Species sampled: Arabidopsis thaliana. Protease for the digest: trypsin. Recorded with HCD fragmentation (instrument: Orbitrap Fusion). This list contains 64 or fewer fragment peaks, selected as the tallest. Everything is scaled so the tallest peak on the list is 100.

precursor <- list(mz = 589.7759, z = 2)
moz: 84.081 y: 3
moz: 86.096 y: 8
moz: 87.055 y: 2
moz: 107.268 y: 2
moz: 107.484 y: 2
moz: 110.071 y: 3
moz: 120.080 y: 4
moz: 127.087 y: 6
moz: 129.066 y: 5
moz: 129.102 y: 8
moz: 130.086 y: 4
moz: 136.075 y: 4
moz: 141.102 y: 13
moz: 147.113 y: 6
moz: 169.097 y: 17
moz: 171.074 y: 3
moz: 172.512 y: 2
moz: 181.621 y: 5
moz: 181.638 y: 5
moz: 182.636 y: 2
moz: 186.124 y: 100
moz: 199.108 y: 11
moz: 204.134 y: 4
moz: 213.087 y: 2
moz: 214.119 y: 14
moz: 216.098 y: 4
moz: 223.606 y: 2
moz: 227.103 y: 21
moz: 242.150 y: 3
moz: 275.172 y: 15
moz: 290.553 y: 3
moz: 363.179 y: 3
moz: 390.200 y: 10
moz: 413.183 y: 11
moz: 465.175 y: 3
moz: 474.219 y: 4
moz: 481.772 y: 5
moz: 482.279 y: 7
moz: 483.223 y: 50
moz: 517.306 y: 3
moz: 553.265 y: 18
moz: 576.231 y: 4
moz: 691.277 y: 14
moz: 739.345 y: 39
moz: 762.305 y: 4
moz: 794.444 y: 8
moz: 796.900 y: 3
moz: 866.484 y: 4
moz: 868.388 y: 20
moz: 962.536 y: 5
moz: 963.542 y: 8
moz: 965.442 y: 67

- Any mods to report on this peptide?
  No modifications to list.

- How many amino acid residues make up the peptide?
  It has 10 residues.

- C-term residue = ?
  Lysine (K)

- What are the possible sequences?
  {"NVPEWYDAGK": "near certain, 99%"}

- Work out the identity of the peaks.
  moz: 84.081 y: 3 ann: imm(K-NH3)
moz: 86.096 y: 8 ann: n/a
moz: 87.055 y: 2 ann: a1
moz: 107.268 y: 2 ann: n/a
moz: 107.484 y: 2 ann: n/a
moz: 110.071 y: 3 ann: n/a
moz: 120.080 y: 4 ann: n/a
moz: 127.087 y: 6 ann: n/a
moz: 129.066 y: 5 ann: AG internal
moz: 129.102 y: 8 ann: y1-H2O
moz: 130.086 y: 4 ann: y1-NH3
moz: 136.075 y: 4 ann: imm(Y)
moz: 141.102 y: 13 ann: n/a
moz: 147.113 y: 6 ann: y1
moz: 169.097 y: 17 ann: n/a
moz: 171.074 y: 3 ann: n/a
moz: 172.512 y: 2 ann: n/a
moz: 181.621 y: 5 ann: n/a
moz: 181.638 y: 5 ann: n/a
moz: 182.636 y: 2 ann: n/a
moz: 186.124 y: 100 ann: a2
moz: 199.108 y: 11 ann: PE-CO internal
moz: 204.134 y: 4 ann: y2
moz: 213.087 y: 2 ann: n/a
moz: 214.119 y: 14 ann: b2
moz: 216.098 y: 4 ann: n/a
moz: 223.606 y: 2 ann: n/a
moz: 227.103 y: 21 ann: PE internal
moz: 242.150 y: 3 ann: n/a
moz: 275.172 y: 15 ann: y3
moz: 290.553 y: 3 ann: n/a
moz: 363.179 y: 3 ann: n/a
moz: 390.200 y: 10 ann: y4
moz: 413.183 y: 11 ann: PEW internal
moz: 465.175 y: 3 ann: n/a
moz: 474.219 y: 4 ann: y8-H2O 2+
moz: 481.772 y: 5 ann: n/a
moz: 482.279 y: 7 ann: n/a
moz: 483.223 y: 50 ann: y8 2+
moz: 517.306 y: 3 ann: n/a
moz: 553.265 y: 18 ann: y5
moz: 576.231 y: 4 ann: n/a
moz: 691.277 y: 14 ann: PEWYD internal
moz: 739.345 y: 39 ann: y6
moz: 762.305 y: 4 ann: n/a
moz: 794.444 y: 8 ann: n/a
moz: 796.900 y: 3 ann: n/a
moz: 866.484 y: 4 ann: n/a
moz: 868.388 y: 20 ann: y7
moz: 962.536 y: 5 ann: n/a
moz: 963.542 y: 8 ann: n/a
moz: 965.442 y: 67 ann: y8